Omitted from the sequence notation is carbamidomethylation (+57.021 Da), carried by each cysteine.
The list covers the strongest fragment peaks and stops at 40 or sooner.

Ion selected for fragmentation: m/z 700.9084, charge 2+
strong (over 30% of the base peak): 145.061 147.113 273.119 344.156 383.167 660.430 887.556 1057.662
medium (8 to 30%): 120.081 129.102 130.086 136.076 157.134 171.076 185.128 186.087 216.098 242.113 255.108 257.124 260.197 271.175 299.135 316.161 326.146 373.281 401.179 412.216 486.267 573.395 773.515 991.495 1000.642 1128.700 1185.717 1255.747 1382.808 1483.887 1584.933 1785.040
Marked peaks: 129.102 y_1-H2O; 130.086 y_1-NH3; 145.061 b_2; 147.113 y_1; 186.087 int(GAG); 216.098 b_3; 255.108 b_4-H2O; 257.124 int(GAGA); 260.197 y_2; 273.119 b_4; 316.161 a_5; 326.146 b_5-H2O; 344.156 b_5; 373.281 y_3; 383.167 b_6-H2O; 401.179 b_6; 573.395 y_5; 660.430 y_6; 773.515 y_7; 887.556 y_8; 1000.642 y_9; 1057.662 y_10; 1128.700 y_11; 1185.717 y_12
Leading candidate: SGAGAGINLSSLLIK
Estimated confidence: confident
PTMs: none
Calculated mass: 1399.8035 Da
Precursor error: -0.9 ppm
Bond coverage: 12 of 14
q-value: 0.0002

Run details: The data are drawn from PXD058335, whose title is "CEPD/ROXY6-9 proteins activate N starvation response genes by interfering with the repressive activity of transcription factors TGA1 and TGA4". The sample was sourced from Arabidopsis thaliana. Sample conditions: strain: Col-0; material: root; treatment: biotin 150 µM, 1 h; extract: streptavidin pull-down of biotinylated proteins. The proteins underwent trypsin digestion. These spectra were measured on Q Exactive HF. These are deconvoluted peaks, so an ion of higher charge, the precursor included, can appear at its 1+ m/z.